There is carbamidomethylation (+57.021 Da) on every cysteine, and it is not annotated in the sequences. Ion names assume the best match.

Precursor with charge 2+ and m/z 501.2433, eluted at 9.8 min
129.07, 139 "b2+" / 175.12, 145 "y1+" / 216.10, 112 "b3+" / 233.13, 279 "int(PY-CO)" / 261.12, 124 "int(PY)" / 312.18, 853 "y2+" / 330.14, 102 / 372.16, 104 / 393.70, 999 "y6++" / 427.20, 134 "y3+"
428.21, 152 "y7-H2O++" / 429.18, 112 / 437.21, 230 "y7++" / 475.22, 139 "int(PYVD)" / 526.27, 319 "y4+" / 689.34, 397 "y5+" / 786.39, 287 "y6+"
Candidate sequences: {"AGSPYVDHR": 0.99}
Modified residues: none; Elemental formula: C43H64N14O14; Share of listed intensity explained: 93%; Order not fixed by the main ion series: A1-G2

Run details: The sample: material: biological traces on historical clothing; extract: SDS-PAGE single band, trypsin digest. Proteins were proteolysed with trypsin. Acquisition instrument: Orbitrap Astral.